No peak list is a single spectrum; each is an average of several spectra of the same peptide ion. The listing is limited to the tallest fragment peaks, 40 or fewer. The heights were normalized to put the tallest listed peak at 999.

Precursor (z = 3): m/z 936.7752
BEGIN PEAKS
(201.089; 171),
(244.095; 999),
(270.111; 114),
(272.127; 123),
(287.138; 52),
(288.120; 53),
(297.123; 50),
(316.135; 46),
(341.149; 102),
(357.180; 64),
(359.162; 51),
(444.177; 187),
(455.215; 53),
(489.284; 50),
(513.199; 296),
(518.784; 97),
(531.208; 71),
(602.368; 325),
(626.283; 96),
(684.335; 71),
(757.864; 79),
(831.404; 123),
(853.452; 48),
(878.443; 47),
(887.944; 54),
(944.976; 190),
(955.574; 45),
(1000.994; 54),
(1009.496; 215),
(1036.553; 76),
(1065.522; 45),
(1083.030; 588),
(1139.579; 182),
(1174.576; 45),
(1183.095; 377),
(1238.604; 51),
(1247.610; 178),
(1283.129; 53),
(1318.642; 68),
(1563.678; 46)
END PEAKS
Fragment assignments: 489.284 is y5+ | 602.368 is y6+ +L | 1036.553 is y9+ +RYD | 518.784 is y9++ | 684.335 is y12++ +SED | 757.864 is y13++ +F | 831.404 is y14++ +F | 887.944 is y15++ +L | 944.976 is y16++ +N | 1009.496 is y17++ +E | 1083.030 is y18++ +F | 1139.579 is y19++ +L | 1183.095 is y20++ +S | 1247.610 is y21++ +E | 1283.129 is y22++ +A | 1318.642 is y23++ +A | 244.095 is b2+ +[Carbamyl]-EA | 444.177 is b4+ +AE | 531.208 is b5+ +S | 1000.994 is y17-NH3++ | 1174.576 is y20-NH3++ | 1238.604 is y21-H2O++ | 297.123 is b3-H2O+ | 513.199 is b5-H2O+ | 626.283 is b6-H2O+ | 287.138 is a3+ | 201.089 is int. AE | 270.111 is int. AES-H2O | 272.127 is int. AAE | 288.120 is int. AES | 357.180 is int. ENL | 359.162 is int. AAES
Match: [Carbamyl]-EAAESLFENLFFSEDRYDLSAVGR
Chance of being right: 99%
Also possible: n/a
Bonds covered: 15 of 23

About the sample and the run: Derived from Escherichia coli. Fragmentation method: HCD.